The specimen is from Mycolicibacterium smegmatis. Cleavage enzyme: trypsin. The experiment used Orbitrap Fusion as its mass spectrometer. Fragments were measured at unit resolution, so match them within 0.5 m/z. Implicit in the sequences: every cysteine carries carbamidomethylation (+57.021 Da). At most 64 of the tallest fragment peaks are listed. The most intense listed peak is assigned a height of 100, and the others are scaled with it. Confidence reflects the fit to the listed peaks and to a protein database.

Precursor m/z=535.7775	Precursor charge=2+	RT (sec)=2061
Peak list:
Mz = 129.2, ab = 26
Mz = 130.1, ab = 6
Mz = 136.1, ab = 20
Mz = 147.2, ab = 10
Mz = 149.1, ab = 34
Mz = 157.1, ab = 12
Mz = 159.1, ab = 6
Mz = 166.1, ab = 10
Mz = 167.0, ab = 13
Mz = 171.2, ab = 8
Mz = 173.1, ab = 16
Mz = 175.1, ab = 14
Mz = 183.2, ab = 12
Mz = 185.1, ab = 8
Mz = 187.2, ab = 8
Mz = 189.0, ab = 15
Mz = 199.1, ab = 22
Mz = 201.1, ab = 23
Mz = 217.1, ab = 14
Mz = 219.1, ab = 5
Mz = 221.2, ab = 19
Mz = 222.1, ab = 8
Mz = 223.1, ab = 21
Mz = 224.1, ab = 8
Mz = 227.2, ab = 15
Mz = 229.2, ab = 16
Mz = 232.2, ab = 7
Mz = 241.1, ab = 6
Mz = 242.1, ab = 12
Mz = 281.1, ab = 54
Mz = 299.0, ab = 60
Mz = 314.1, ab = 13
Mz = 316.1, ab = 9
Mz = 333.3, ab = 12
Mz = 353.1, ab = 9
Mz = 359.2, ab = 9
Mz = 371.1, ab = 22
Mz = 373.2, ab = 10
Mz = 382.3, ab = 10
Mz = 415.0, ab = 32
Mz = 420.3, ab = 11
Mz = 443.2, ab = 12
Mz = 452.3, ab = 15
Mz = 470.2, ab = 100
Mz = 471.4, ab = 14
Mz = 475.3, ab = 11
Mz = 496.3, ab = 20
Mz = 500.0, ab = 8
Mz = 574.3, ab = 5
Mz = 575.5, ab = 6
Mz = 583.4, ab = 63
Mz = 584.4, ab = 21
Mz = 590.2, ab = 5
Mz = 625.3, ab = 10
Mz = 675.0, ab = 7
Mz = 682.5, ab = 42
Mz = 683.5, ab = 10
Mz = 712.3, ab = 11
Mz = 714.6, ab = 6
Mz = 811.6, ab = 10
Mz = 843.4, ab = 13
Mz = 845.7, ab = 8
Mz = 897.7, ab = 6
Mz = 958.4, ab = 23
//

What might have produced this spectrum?
GDSEVLPTPR
Conf.: 0.99

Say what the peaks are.
157.1: y1-H2O, 173.1: b2, 175.1: y1, 232.2: a3, 242.1: b3-H2O, 371.1: b4-H2O, 373.2: y3, 452.3: y4-H2O, 470.2: y4, 583.4: y5, 584.4: y5 isotope, 682.5: y6, 683.5: y6 isotope, 811.6: y7

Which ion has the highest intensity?
The peak at m/z 470.2 belongs to y4, i.e. the last 4 residues (PTPR), charge 1+.

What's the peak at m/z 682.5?
It is y6 at m/z 682.5: the last 6 residues (VLPTPR), charge 1+.